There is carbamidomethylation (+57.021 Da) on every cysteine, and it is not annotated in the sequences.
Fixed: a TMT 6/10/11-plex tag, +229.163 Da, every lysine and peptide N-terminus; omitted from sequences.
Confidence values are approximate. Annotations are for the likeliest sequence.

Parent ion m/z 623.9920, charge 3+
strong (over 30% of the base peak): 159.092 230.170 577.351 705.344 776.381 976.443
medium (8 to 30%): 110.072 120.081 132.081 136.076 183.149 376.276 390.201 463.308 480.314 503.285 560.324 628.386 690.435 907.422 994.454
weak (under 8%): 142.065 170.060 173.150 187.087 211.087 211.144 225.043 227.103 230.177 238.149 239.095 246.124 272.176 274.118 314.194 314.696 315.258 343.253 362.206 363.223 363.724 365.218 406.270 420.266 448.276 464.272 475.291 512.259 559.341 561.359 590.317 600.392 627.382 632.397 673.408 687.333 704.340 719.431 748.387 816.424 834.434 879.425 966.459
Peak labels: 376.276 y(1); 463.308 y(2); 577.351 y(3); 690.435 y(4); 390.201 b(1); 503.285 b(2); 590.317 b(3); 705.344 b(4); 776.381 b(5); 907.422 b(6); 994.454 b(7); 559.341 y(3)-H2O; 560.324 y(3)-NH3; 673.408 y(4)-NH3; 687.333 b(4)-H2O; 976.443 b(7)-H2O; 362.206 a(1); 475.291 a(2); 748.387 a(5); 879.425 a(6); 966.459 a(7); 246.124 SW-CO internal; 274.118 SW internal; 159.092 imm. W; 230.170 intact tag
Sequences that fit: {"CISDAMSWLNSK": 0.99}
PTMs: only the fixed ones; Chemical formula: C75[13C]8H134N18[15N]2O24S2; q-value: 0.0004; Protein match: Heat shock 70 kDa protein 4L (HSPA4L, O95757); Position in protein: 740-751; Organism: Homo sapiens; Order not shown by the fragments: none

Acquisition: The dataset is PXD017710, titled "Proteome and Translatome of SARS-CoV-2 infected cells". The specimen is from Homo sapiens. Recorded for this sample: run type: fraction series; material: cells; fraction: 7. Digest: trypsin. The instrument was Q Exactive HF, and the fragmentation method was HCD.